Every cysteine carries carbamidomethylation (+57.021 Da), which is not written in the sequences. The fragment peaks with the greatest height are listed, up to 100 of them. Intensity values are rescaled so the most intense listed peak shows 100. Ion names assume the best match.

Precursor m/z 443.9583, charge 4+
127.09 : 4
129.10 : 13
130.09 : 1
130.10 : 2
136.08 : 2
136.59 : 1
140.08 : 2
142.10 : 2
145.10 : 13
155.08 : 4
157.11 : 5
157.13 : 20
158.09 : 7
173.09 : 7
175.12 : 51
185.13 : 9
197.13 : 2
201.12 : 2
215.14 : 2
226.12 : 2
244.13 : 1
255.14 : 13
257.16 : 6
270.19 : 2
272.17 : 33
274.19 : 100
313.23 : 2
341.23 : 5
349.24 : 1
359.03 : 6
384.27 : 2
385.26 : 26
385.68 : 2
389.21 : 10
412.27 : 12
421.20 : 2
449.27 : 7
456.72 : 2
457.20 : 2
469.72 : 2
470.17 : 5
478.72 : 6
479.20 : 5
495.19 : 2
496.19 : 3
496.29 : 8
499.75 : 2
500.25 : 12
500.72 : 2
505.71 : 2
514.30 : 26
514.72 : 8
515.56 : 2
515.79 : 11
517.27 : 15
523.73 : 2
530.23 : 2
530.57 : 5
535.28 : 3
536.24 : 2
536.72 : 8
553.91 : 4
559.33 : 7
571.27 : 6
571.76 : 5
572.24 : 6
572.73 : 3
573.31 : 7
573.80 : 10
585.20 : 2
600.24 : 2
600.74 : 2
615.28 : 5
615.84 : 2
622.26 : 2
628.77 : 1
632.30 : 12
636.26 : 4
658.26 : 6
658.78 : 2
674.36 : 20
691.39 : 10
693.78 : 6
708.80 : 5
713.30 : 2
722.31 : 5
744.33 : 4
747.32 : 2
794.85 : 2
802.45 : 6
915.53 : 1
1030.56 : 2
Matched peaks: y1 +R at 175.12 | y2 +V at 274.19 | y3 +D at 389.21 | y4 +Q at 517.27 | y5 +D at 632.30 | y8^2 +GFD(ca) at 495.19 | y12^2 at 708.80 | y13^2 +A at 744.33 | y14^2 +T at 794.85 | b2 +LA at 185.13 | y1-18 at 157.11 | y1-17 at 158.09 | y2-17 at 257.16 | y4-17 at 500.25 | y5-17 at 615.28 | y10-17^2 at 600.24 | a2 at 157.13 | ATA-18 internal at 226.12 | ATA internal at 244.13 | y10-17^2 M+1 at 600.74
Candidates, best first: {"LATATVNLGFDDQDVR, carrying a calcium ion in place of two protons (+37.947 Da) at an undetermined site": "90%"}
Species: Streptococcus mutans; Neutral mass: 1771.804 Da

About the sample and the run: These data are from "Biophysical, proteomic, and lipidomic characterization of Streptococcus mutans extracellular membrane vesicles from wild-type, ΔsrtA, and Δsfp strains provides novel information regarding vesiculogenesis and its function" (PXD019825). The origin of the sample is Streptococcus mutans serotype C. Conditions of this sample: material: cytoplasmic membrane; medium: Terleckyj defined medium; genotype: sfp deletion. For digestion, trypsin was used. Instrument of acquisition: Q Exactive HF.